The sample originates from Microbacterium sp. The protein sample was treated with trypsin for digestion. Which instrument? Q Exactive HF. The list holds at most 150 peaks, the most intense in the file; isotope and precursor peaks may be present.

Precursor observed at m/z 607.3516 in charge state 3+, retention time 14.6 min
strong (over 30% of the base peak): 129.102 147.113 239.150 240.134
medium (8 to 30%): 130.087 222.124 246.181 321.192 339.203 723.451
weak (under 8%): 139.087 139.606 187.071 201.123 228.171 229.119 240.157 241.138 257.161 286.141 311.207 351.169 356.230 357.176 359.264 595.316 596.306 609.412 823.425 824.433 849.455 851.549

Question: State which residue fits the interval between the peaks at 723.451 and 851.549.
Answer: The gap equals 128.098 and corresponds to lysine (K), which has a residue mass of 128.095.

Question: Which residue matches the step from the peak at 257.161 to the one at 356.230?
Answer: That is a gap of 99.069, so it matches valine (V) (residue mass 99.068).

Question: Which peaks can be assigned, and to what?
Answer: 147.11 [y1], 246.18 [y2], 359.26 [y3], 609.41 [y5], 723.45 [y6], 851.55 [y7], 257.16 [b2], 356.23 [b3], 129.10 [y1-H2O], 130.09 [y1-NH3], 228.17 [y2-H2O], 239.15 [b2-H2O], 240.13 [b2-NH3], 339.20 [b3-NH3], 595.32 [b6-H2O], 596.31 [b6-NH3], 823.43 [b8-H2O], 187.07 [int EG], 201.12 [int VE-CO], 229.12 [int VE], 286.14 [int VEG], 357.18 [int LDQ], 241.14 [b2-NH3 iso1], 824.43 [b8-H2O iso1]

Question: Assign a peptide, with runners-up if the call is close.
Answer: QKVEGALDQKNHLLVK
Reliability: 99%

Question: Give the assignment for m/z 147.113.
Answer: For m/z 147.113, the assignment is y1: the last residue (K), charge 1+.

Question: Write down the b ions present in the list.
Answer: b2 and b3.

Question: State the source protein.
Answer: Adenylosuccinate synthetase (purA, A0A4Y3QMJ3, Microbacterium testaceum), residues 169 to 184; number of other genes with the same peptide: 2.

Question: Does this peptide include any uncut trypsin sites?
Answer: The enzyme failed to cut after K2 and K10, giving a count of 2.